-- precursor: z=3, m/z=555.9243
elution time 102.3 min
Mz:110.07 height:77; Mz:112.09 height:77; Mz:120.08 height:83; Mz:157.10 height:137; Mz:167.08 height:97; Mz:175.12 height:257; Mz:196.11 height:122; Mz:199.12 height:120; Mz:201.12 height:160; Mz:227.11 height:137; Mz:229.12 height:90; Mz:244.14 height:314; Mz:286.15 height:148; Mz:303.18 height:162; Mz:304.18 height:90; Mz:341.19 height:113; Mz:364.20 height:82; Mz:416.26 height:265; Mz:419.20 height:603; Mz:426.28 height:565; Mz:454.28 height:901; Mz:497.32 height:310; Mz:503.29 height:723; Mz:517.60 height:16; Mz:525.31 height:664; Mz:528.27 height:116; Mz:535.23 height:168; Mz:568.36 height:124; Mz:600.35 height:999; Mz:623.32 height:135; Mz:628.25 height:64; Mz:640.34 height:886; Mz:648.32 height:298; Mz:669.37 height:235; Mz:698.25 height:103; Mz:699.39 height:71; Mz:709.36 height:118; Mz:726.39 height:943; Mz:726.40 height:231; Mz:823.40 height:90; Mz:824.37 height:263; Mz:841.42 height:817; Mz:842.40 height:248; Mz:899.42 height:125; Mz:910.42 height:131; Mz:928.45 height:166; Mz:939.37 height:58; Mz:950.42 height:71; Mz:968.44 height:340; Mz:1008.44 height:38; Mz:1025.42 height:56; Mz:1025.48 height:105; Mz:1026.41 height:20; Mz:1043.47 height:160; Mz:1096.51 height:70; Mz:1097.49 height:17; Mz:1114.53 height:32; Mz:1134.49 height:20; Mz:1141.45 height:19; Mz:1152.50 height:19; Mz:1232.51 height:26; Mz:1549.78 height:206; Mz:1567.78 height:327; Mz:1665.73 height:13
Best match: RSPLADSDGS(+79.97)PSLQR [high, 99%]
Molecular formula: C64H109N22O28P
Precursor error: -0.5 ppm
Matched intensity: 73%
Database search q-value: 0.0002
Residues whose order the peaks leave open: R1-S2, S7-D8
Peak annotations: y5 600.35, y7-98 726.39, b4 454.28, b6 640.34, y8-98 841.42, y4 503.29, b5 525.31, a4 426.28, b10-98 968.44, b2 244.14, a5 497.32, y3 416.26, y7 824.37, y1 175.12, b8 842.40, y6-98 669.37, y9-98 928.45, y2 303.18, y10-98 1043.47, internal SL 201.12, y2-17 286.15, b2-17 227.11, b6-17 623.32, b9 899.42, b7-18 709.36, b3 341.19, R-17 immonium 112.09, y11-98 1114.53, b12-18 1232.51, y9 1026.41, y10 1141.45

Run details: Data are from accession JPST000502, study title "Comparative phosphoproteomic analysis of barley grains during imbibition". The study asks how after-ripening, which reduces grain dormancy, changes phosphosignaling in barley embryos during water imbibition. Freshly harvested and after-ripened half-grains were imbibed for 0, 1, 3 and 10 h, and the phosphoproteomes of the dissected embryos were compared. Sample conditions: organism: Hordeum vulgare; strain: Golden Promise; material: embryo; extract: phosphopeptide enrichment (HAMMOC, titania). Enzyme used for proteolysis: trypsin. Acquisition was done on TripleTOF 5600.